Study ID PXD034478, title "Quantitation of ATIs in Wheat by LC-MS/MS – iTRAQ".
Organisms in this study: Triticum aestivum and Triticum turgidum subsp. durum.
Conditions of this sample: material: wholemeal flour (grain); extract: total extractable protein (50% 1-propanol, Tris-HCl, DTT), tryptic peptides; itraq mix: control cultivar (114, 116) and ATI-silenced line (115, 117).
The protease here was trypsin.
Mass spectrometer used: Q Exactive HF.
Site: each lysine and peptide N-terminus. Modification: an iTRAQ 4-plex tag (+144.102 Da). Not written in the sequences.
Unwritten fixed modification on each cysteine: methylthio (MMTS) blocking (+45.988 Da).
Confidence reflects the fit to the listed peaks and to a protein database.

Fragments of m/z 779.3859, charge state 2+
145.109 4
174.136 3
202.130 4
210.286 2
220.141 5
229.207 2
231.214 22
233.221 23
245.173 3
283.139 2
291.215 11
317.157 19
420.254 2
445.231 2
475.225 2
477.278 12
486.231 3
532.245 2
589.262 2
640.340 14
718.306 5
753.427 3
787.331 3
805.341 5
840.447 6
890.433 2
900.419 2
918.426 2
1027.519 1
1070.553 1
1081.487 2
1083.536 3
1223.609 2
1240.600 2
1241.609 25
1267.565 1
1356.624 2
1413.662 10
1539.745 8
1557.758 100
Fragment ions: 145.109 cleaved tag, 174.136 a1, 202.130 b1, 291.215 y1, 317.157 b2, 420.254 y2, 475.225 b4, 477.278 y3, 532.245 b5, 589.262 b6, 640.340 y4, 718.306 b7, 753.427 y5, 787.331 b8-H2O, 805.341 b8, 840.447 y6, 890.433 a9, 900.419 b9-H2O, 918.426 b9, 1081.487 b10, 1083.536 y9, 1223.609 y11-H2O, 1241.609 y11, 1267.565 b12, 1356.624 y12, 1557.758 parent
First choice: GN(deam)GTGGESIYGEK
Chance of being right: 99%
Calculated mass: 1556.7562 Da | Explained intensity: 73% | Bonds covered: 11 of 12 | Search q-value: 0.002